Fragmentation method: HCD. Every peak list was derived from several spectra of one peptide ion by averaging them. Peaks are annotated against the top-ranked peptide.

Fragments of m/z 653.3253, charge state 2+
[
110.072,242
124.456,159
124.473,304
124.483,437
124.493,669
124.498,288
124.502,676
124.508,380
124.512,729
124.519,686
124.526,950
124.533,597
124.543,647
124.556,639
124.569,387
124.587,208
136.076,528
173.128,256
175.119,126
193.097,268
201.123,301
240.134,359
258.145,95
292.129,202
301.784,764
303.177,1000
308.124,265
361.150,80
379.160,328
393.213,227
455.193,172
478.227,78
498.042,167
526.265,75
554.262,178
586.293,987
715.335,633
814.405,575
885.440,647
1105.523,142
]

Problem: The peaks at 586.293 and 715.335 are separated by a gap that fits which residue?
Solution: The residue mass of glutamate (E) is 129.043, which matches the gap of 129.042.

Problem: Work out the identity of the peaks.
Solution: y2 (303.18) | y5 (586.29) | y8 (885.44) | y6 (715.34) | y7 (814.41) | imm Y (136.08) | b3-H2O (240.13) | SGYA internal (379.16) | b2 (201.12) | SGY internal (308.12) | a2 (173.13) | GYA internal (292.13) | y10 (1105.52) | y1 (175.12) | b3 (258.15)

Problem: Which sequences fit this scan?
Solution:
* LSGYAVEPADQR, probability 99%